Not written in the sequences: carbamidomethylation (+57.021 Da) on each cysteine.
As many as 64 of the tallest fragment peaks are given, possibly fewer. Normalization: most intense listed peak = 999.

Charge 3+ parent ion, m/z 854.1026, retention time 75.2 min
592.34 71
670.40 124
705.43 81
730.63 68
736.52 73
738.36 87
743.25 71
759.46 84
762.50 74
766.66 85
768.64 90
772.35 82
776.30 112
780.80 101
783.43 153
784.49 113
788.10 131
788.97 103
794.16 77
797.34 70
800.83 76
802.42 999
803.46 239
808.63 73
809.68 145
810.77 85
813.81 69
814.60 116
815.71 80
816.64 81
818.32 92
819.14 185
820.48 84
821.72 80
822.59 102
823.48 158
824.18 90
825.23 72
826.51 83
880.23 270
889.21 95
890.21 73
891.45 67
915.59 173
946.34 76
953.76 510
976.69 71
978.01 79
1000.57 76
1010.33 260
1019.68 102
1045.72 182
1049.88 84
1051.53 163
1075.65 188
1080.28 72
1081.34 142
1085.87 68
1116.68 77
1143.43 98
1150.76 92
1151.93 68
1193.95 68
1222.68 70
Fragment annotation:
  670.40 b8+
  705.43 y7+
  783.43 b9+
  802.42 y8+
  803.46 y8+ M+1
  814.60 b17-H2O++
  823.48 b17++ or b10-NH3+
  880.23 b18++
  915.59 y9+
  1000.57 b21++
  1075.65 y10+
  1143.43 b24++
  1222.68 y11+
Leading candidate: KAADAAAAIGEGLQAFCIPGSVADTR
ID confidence: 0.90
Molecular formula: C109H178N32O37S | Monoisotopic mass: 2559.2751 Da | Precursor mass error: +4.2 ppm | Matched intensity: 34% | Cleavages seen: 9 of 25 | Precursor neutral mass: 2559.286 Da

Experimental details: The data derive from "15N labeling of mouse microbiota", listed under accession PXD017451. Stool protein extracted with SDS/urea buffer; day 0 light sample spiked 1:1 into each 15N-labelled sample; in-solution trypsin digestion; LC-MS/MS on LTQ Orbitrap Elite. Peptides were produced with trypsin as the protease. Spectra were recorded on LTQ Orbitrap Elite using CID fragmentation. Low-resolution MS/MS; allow 0.5 m/z on fragment masses.